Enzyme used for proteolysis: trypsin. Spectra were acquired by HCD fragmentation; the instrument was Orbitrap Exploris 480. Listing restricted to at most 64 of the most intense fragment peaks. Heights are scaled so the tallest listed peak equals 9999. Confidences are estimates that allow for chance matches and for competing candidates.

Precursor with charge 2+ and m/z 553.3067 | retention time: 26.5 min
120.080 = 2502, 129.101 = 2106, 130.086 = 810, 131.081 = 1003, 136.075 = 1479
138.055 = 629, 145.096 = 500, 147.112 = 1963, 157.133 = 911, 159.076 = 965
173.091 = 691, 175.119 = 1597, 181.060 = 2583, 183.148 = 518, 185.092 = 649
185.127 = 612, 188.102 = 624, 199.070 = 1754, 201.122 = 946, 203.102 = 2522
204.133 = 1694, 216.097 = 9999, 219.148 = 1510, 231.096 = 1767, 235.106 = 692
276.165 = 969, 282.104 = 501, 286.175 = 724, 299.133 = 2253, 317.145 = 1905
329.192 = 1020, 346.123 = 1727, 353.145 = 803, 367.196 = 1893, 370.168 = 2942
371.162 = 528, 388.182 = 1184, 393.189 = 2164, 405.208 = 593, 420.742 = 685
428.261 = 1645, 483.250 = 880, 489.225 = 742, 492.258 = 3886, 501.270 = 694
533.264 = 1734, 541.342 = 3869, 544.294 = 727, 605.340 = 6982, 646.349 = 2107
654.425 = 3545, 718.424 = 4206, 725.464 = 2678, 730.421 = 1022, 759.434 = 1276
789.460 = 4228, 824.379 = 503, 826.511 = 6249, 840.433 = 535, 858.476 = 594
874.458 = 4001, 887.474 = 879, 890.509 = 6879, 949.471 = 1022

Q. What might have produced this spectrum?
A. SQTAILVAM(+15.99)R
Probability correct: 99%

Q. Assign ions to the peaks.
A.
- y1, 175.12
- y3, 393.19
- y4, 492.26
- y5, 605.34
- y6, 718.42
- y7, 789.46
- y8, 890.51
- b2, 216.10
- b3, 317.15
- b4, 388.18
- b5, 501.27
- y3-CH4SO, 329.19
- y4-CH4SO, 428.26
- y5-CH4SO, 541.34
- y6-CH4SO, 654.43
- y7-CH4SO, 725.46
- y8-CH4SO, 826.51
- b2-NH3, 199.07
- b3-H2O, 299.13
- b4-H2O, 370.17
- b5-H2O, 483.25
- a2, 188.10
- p-H2O^2, 544.29
- TA-CO internal, 145.10
- AI-CO internal, 157.13
- TA internal, 173.09
- AI internal, 185.13
- TAI internal, 286.18

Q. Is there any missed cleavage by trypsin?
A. It has none.

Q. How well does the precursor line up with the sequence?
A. theoretical_mz=553.3053; error=+2.5 ppm.

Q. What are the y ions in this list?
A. y1, y3, y4, y5, y6, y7 and y8.